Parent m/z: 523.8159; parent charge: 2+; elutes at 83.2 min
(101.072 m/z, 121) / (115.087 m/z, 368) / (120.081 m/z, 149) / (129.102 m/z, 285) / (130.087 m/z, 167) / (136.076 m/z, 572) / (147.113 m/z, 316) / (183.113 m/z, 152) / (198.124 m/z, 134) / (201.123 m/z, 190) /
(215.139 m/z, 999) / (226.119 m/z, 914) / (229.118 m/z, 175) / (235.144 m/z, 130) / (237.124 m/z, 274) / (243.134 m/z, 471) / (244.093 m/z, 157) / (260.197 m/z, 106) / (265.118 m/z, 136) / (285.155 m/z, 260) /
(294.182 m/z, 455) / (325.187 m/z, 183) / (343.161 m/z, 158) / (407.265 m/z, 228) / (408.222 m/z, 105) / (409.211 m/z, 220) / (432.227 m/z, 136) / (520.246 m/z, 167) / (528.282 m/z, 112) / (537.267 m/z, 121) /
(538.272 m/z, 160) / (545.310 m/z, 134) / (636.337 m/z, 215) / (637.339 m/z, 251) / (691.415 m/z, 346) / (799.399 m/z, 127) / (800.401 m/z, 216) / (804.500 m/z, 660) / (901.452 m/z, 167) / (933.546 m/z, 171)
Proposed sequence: LELGNIFIK
Confidence: 99%
Other possibilities: -
PTMs: none; Chemical formula: C50H83N11O13; Backbone bonds with an ion: 6 of 8; Source protein: Glycine/sarcosine/betaine reductase complex,protein B, alpha and beta subunits (CD630_17400, Q186U8); Protein positions: 3-11; Organism: Clostridioides difficile
Matched peaks:
a2 215.139
y7 804.500
b2 243.134
y6 691.415
y1 147.113
y1-H2O 129.102
int. LGN 285.155
y3 407.265
y8 933.546
y1-NH3 130.087
immonium F 120.081
int. GNIF 432.227
y2 260.197
Apparently also in the isolation window: LDIPQVTYVQDFK, 3+, precursor 522.61. Ions: b2 229.118, y2 294.182, y3 409.211, y4 537.267, y5 636.337, y6 799.399

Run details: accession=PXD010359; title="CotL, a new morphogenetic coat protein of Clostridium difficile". Sample: Clostridioides difficile 630. Conditions of this sample: strain: 630; material: spores; extract: total spore proteins, urea 8 M. Enzymatic digestion was performed using trypsin. Tandem mass spectra were obtained on Q Exactive HF by means of HCD fragmentation.